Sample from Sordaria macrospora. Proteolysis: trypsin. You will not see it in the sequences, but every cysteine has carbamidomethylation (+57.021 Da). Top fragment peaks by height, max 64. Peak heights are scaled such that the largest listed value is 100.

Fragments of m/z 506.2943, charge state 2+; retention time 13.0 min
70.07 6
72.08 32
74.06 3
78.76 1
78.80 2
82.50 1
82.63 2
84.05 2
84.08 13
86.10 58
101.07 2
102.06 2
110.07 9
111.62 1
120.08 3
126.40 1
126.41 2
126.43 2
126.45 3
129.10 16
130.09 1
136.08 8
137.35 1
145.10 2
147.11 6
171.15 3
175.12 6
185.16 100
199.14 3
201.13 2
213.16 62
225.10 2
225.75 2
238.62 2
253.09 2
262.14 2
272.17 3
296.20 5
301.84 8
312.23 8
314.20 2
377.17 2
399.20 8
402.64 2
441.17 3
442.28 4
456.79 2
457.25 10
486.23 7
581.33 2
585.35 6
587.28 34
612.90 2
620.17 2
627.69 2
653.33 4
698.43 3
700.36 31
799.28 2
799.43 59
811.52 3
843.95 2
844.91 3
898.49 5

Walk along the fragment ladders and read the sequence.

Converting the precursor at m/z 506.2943 (2+) to neutral mass gives 1010.574 Da.

From the C-terminus, the y series, with water plus one proton (19.018) as its origin:
y1 147.11: +128.09 = K
y2 262.14: +115.03 = D
y3 399.20: +137.06 = H
y4 486.23: +87.03 = S
y5 587.28: +101.05 = T
y6 700.36: +113.08 = L/I
y7 799.43: +99.07 = V
y8 898.49: +99.06 = V
Subtracting the last y ion from MH+: 113.09 = L/I

Starting from a proton (1.007), the b series reads from the N-terminus:
b2 213.16: +212.15 = perhaps L/I + V (order unknown)
b3 312.23: +99.07 = V

The sequence assigned to this spectrum is LVVLTSHDK, and its computed mass is 1010.576 Da. The mass differences alone cannot distinguish L from I.

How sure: very strong
Marked peaks:
- 72.08: immonium V
- 74.06: immonium T
- 84.08: immonium K-NH3
- 86.10: immonium L/I
- 110.07: immonium H
- 129.10: y1-H2O
- 130.09: y1-NH3
- 147.11: y1
- 171.15: int. VV-CO
- 185.16: a2
- 199.14: int. VV
- 213.16: b2
- 225.10: int. SH
- 253.09: int. HD
- 262.14: y2
- 296.20: int. VLT-H2O
- 312.23: b3
- 314.20: int. VLT
- 399.20: y3
- 441.17: int. TSHD
- 486.23: y4
- 587.28: y5
- 700.36: y6
- 799.43: y7
- 898.49: y8